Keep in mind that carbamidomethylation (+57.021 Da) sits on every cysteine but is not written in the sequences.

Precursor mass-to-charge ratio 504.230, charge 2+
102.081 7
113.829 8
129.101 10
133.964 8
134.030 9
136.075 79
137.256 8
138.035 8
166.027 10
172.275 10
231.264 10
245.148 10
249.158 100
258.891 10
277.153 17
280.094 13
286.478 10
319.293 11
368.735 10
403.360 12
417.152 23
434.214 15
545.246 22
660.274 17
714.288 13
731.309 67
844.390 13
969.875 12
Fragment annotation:
280.094: y2 +NM(+15.99)
417.152: y3 +H
545.246: y4 +K
660.274: y5 +D
731.309: y6 +A
844.390: y7 +I
277.153: b2 +YI
714.288: y6-17
249.158: a2
136.075: Imm-Y
Top hit: YIADKHNM(+15.99)
ID confidence: 99%
Next best: none found
Mods: oxidation on M8 | Bonds covered: 6 of 7 | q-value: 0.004 | Taxon: Schistosoma japonicum | Termini: one end was not made by the enzyme | Order not shown by the fragments: N7-M8

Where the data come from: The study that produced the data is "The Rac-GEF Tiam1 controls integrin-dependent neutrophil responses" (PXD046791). Origin (species): Mus musculus. Experimental condition: material: neutrophils; treatment: fMLP; bait GST-Rac1-G15A; extract: GST-Rac1-G15A pull-down, high-pH reversed-phase fractions. Cleavage enzyme: trypsin. Data were collected with HCD fragmentation on Orbitrap Fusion Lumos.